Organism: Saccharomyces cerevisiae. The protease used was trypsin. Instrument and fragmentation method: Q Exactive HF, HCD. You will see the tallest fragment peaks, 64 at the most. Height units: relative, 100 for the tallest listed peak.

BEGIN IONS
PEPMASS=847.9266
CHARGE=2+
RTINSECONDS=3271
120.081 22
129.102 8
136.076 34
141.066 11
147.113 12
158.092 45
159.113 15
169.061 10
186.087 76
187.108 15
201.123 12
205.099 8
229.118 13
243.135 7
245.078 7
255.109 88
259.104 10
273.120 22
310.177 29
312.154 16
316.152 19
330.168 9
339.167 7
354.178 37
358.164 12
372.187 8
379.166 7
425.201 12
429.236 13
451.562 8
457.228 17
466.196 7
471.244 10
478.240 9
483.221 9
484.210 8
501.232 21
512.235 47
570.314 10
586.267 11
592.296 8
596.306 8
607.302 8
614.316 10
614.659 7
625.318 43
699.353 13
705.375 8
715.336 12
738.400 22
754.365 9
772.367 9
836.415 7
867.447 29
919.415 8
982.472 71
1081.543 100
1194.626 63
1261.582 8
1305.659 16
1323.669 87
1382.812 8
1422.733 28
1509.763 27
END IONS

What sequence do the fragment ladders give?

Precursor at m/z 847.9266 and 2+, hence neutral mass 1693.839 Da.

Stepping through the y ions from the C-terminus, beginning from water plus a proton (19.018):
y1 147.113: +128.095 = K
y2 310.177: +163.064 = Y
y3 425.201: +115.024 = D
y4 512.235: +87.034 = S
y5 625.318: +113.083 = L/I
y6 738.400: +113.082 = L/I
y7 867.447: +129.047 = E
y8 982.472: +115.025 = D
y9 1081.543: +99.071 = V
y10 1194.626: +113.083 = L/I
y11 1323.669: +129.043 = E
y12 1422.733: +99.064 = V
y13 1509.763: +87.030 = S
From the final y ion to the full peptide (MH+): 185.08 = a gap that fits A + N, or G + Q (order open)

Beginning at a proton (1.007), read the b ions from the N-terminus:
b2 186.087: +185.080 = a gap that fits A + N, or G + Q (order open)
b3 273.120: +87.033 = S
b4 372.187: +99.067 = V
b5 501.232: +129.045 = E
b6 614.316: +113.084 = L/I

These steps get as far as <gap 185.080>SVELVDELLSDYK, leaving the gaps open. I and L are not distinguished.

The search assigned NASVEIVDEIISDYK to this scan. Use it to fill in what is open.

185.080 Da is NA, whose residues add up to 185.080.
Its calculated mass is 1693.841 Da, and the precursor gives 1693.839.

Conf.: near certain
Peak annotations: [(129.102, "y1-H2O"), (136.076, "immonium Y"), (147.113, "y1"), (158.092, "a2"), (159.113, "int SV-CO"), (169.061, "b2-NH3"), (186.087, "b2"), (187.108, "int SV"), (201.123, "int IS"), (229.118, "int VE"), (243.135, "int EI"), (245.078, "int DE"), (255.109, "b3-H2O"), (273.120, "b3"), (310.177, "y2"), (316.152, "int SVE"), (354.178, "b4-H2O"), (372.187, "b4"), (425.201, "y3"), (429.236, "int SVEI"), (457.228, "int EIVD"), (471.244, "int DEII"), (483.221, "b5-H2O"), (484.210, "b5-NH3"), (501.232, "b5"), (512.235, "y4"), (596.306, "b6-H2O"), (607.302, "y5-H2O"), (614.316, "b6"), (625.318, "y5"), (738.400, "y6"), (867.447, "y7"), (982.472, "y8"), (1081.543, "y9"), (1194.626, "y10"), (1305.659, "y11-H2O"), (1323.669, "y11"), (1422.733, "y12"), (1509.763, "y13")]